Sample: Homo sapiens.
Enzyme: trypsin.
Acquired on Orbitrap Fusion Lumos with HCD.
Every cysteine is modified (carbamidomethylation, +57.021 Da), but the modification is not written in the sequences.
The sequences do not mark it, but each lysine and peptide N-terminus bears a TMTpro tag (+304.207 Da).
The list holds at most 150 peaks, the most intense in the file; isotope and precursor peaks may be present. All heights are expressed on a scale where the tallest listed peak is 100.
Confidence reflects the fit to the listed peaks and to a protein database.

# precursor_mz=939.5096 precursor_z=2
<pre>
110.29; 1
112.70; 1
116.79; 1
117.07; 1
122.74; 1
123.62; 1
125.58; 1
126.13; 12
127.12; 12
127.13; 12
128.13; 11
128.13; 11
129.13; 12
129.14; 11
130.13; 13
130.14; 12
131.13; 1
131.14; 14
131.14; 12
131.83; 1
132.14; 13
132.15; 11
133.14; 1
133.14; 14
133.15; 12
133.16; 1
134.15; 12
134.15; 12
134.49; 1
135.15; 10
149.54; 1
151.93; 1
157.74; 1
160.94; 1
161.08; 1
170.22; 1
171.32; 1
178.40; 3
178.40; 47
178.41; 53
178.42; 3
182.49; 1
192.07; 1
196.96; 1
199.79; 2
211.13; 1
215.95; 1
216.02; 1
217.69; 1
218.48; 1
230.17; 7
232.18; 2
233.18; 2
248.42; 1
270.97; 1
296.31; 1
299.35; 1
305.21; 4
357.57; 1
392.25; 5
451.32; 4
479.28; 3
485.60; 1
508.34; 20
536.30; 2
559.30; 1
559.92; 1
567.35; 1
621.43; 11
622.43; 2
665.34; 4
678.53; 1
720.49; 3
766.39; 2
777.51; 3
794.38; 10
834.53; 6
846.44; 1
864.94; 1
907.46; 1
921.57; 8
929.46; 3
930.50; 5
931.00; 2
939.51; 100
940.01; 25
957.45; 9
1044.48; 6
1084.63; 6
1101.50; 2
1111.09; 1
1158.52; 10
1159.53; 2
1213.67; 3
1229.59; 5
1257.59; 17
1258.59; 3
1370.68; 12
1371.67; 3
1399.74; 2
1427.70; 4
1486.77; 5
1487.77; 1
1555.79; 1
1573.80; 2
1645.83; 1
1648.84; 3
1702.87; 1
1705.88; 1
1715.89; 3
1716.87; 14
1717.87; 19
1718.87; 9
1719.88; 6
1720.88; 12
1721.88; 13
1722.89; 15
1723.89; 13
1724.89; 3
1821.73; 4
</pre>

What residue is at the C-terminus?
Lysine (K)

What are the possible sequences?
SSGEEYSGGVIGK
Assignment confidence: 99%

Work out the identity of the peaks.
reporter ion 126.13, reporter ion 127.12, reporter ion 127.13, reporter ion 128.13, reporter ion 128.13, reporter ion 129.13, reporter ion 129.14, reporter ion 130.13, reporter ion 130.14, reporter ion 131.13, reporter ion 131.14, reporter ion 131.14, reporter ion 132.14, reporter ion 132.15, reporter ion 133.14, reporter ion 133.14, reporter ion 133.15, reporter ion 134.15, reporter ion 134.15, reporter ion 135.15, tag ion 305.21, b1 392.25, y1 451.32, b2 479.28, y2 508.34, b3 536.30, y3 621.43, y3 isotope 622.43, b4 665.34, y4 720.49, a5 766.39, y5 777.51, b5 794.38, y6 834.53, y7 921.57, precursor-H2O++ 930.50, precursor-H2O++ isotope 931.00, precursor++ 939.51, precursor++ isotope 940.01, b6 957.45, b7 1044.48, y8 1084.63, b8 1101.50, b9 1158.52, b9 isotope 1159.53, y9 1213.67, a10 1229.59, b10 1257.59, b10 isotope 1258.59, b11 1370.68, b11 isotope 1371.67, y11 1399.74, b12 1427.70, y12 1486.77, y12 isotope 1487.77